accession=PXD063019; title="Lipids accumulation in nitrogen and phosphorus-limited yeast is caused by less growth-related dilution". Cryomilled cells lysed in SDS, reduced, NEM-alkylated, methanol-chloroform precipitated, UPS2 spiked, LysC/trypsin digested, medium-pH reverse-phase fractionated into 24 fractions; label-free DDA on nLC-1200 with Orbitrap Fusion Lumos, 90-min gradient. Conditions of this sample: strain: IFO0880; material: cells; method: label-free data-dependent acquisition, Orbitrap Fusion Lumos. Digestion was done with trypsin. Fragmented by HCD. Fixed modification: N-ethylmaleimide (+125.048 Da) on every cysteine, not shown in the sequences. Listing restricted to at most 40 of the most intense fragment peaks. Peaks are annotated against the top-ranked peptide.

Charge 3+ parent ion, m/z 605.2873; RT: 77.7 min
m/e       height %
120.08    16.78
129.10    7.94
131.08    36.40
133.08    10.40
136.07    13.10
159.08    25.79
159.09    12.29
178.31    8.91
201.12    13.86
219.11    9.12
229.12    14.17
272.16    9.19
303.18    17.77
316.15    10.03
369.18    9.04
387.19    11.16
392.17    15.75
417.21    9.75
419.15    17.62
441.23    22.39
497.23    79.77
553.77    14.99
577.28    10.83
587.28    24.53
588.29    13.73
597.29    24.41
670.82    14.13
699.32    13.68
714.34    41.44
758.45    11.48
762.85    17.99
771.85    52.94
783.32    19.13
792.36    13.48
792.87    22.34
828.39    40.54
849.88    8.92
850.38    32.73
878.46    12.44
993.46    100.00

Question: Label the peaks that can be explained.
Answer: 303.18: y3 +GAR; 783.32: y6 +HCD; 392.17: y6²⁺; 993.46: y8 +PL; 497.23: y8²⁺; 553.77: y9²⁺ +I; 597.29: y10²⁺ +S; 670.82: y11²⁺ +F; 714.34: y12²⁺ +S; 771.85: y13²⁺ +D; 828.39: y14²⁺ +L; 159.08: b2 +SA; 272.16: b3 +L; 387.19: b4 +D; 588.29: y10-H2O²⁺; 762.85: y13-H2O²⁺; 369.18: b4-H2O; 131.08: a2; 201.12: internal SI; 229.12: internal LD; 316.15: internal LDS; 120.08: imm. F

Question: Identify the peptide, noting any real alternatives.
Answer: SALDSFSIPLHCDGAR (99%)

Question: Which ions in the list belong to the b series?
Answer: b2, b3 and b4.

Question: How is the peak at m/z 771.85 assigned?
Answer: You are looking at y13²⁺ at m/z 771.85, which corresponds to the last 13 residues (DSFSIPLHCDGAR), charge 2+.

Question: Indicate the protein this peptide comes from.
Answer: BY PROTMAP: gi|472581932|gb|EMS19640.1| threonine aldolase [Rhodosporidium toruloides NP11] gi|647394978|emb|CDR36214.1| RHTO0S01e16754g1_1 [Rhodosporidium toruloides] (FGENESH: predicted gene_1.765, A0A0K3C5G1, Rhodotorula toruloides), residues 197 to 212.

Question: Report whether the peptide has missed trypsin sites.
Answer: Missed sites: 0.